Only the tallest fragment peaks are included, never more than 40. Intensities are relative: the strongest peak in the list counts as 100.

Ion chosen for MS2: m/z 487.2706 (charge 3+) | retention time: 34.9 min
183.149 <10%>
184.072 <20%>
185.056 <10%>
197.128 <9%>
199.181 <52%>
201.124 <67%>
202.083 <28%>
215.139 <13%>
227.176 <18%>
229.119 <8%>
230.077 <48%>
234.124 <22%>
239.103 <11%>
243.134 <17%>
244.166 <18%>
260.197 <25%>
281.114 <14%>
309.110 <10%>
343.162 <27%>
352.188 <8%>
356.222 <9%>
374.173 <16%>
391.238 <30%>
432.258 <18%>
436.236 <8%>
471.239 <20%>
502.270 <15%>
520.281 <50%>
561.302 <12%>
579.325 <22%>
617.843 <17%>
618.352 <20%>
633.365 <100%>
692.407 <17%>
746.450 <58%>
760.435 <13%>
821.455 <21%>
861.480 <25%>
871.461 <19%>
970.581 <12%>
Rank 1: DINFPLYVHTLK (90%)
Chemical formula: C70H106N16O18 | Monoisotopic mass: 1458.7871 Da | Error: +2.0 ppm | Bond coverage: 5 of 11 | Measured neutral mass: 1458.790 Da | Residues whose order the peaks leave open: D1-I2, P5-L6, Y7-T10, L11-K12
Peaks accounted for: 201.124 (a2) | 229.119 (b2) | 260.197 (y2) | 343.162 (b3) | 760.435 (y6) | 970.581 (y8)
Likely co-fragmented peptide: NDLLEMLK, charge 2, m/z 488.26; its peaks: 230.077 (b2) | 391.238 (y3) | 520.281 (y4) | 633.365 (y5) | 746.450 (y6) | 861.480 (y7)

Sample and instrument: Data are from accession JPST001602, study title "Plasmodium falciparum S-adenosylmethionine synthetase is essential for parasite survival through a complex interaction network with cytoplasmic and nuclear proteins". Sample conditions: organism: Plasmodium falciparum; strain: NF54; extract: streptavidin pull-down of biotinylated proteins; method: nanoLC-MS/MS Orbitrap Exploris 480 DDA positive mode. Digestion of the proteins employed trypsin. Fragmented using HCD.